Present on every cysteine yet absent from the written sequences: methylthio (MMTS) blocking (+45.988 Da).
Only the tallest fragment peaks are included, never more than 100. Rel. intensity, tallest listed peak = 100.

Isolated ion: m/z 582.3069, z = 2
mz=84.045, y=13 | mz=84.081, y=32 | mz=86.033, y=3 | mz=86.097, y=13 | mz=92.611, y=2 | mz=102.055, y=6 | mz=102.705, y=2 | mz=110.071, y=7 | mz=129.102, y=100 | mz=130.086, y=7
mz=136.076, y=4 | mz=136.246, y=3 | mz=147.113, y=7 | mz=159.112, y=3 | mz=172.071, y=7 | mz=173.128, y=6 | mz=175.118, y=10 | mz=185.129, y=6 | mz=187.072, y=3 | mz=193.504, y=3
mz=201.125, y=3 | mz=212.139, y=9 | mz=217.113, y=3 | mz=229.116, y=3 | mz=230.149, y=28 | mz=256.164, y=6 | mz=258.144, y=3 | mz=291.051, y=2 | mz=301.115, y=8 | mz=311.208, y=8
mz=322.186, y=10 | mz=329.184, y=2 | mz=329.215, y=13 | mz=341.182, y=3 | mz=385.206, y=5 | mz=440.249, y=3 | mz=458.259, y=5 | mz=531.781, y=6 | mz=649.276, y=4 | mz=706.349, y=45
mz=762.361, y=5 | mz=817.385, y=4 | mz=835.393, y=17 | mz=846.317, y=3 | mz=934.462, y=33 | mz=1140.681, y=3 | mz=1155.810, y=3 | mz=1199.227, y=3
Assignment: TKVEPASEFR [almost certain, 99%]
Modified residues: none | Formula: C51H82N14O17 | Calculated monoisotopic mass: 1162.5982 Da | Explained intensity: 52% | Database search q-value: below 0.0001 | Source protein: Transferrin (LOC103507786, A0A3Q0IQ04) | Order not fixed by the main ion series: P5-E8
Identified fragments: y1 (175.118); y2 (322.186); y6 (706.349); y7 (835.393); y8 (934.462); y9²⁺ (531.781); b2 (230.149); b3 (329.215); b4 (458.259); y7-H2O (817.385); b2-H2O (212.139); b3-H2O (311.208); b4-H2O (440.249); internal VE-CO (201.125); internal VE (229.116); imm(E-H2O) (84.045); imm(K-NH3) (84.081); imm(E) (102.055)

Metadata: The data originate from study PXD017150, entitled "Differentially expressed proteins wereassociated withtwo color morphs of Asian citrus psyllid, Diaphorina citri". The specimen is from Diaphorina citri. The proteins had been digested by trypsin. Run on Q Exactive.